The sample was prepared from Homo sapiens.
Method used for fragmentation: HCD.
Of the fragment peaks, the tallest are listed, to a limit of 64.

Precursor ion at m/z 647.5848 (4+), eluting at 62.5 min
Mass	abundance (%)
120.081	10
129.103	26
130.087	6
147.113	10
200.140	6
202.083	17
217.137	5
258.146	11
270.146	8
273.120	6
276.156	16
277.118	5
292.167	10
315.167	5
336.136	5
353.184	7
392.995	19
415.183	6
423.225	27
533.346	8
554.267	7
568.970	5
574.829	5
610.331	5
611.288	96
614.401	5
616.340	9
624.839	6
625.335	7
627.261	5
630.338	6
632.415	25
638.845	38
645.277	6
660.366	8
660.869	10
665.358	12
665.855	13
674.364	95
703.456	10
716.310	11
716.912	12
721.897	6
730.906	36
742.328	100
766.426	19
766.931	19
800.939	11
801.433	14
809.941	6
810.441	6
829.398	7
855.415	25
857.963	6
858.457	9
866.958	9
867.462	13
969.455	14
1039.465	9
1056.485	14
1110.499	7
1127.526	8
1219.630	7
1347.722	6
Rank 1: KIYKVPSTETEALASNLMGMFEK
How sure: secure
Modifications: none | Monoisotopic mass: 2586.3073 Da | Explained intensity: 84% | Protein: Rab GDP dissociation inhibitor alpha (GDI1, P31150)
Annotation:
| m/z | ion |
|---|---|
| 120.081 | Imm-F |
| 129.103 | y1-H2O |
| 130.087 | y1-NH3 |
| 147.113 | y1 |
| 202.083 | int(SN) |
| 258.146 | y2-H2O |
| 273.120 | int(ASN) |
| 276.156 | y2 |
| 277.118 | int(FE) |
| 292.167 | int(YK) |
| 315.167 | int(SNL) |
| 336.136 | int(GMF) |
| 415.183 | int(PSTE) |
| 423.225 | y3 |
| 533.346 | b4 |
| 554.267 | y4 |
| 611.288 | y5 |
| 614.401 | b5-H2O |
| 630.338 | b11-NH3++ |
| 632.415 | b5 |
| 638.845 | b11++ |
| 645.277 | int(PSTETE) |
| 665.358 | b12-H2O++ |
| 665.855 | b12-NH3++ |
| 674.364 | b12++ |
| 721.897 | b13-H2O++ |
| 730.906 | b13++ |
| 742.328 | y6 |
| 766.426 | b14++ |
| 766.931 | b14++ M+1 |
| 800.939 | b15-H2O++ |
| 801.433 | b15-NH3++ |
| 809.941 | b15++ |
| 810.441 | b15++ M+1 |
| 855.415 | y7 |
| 857.963 | b16-H2O++ |
| 858.457 | b16-NH3++ |
| 866.958 | b16++ |
| 867.462 | b16++ M+1 |
| 969.455 | y8 |
| 1039.465 | y9-NH3 |
| 1056.485 | y9 |
| 1110.499 | y10-NH3 |
| 1127.526 | y10 |
| 1347.722 | b12 |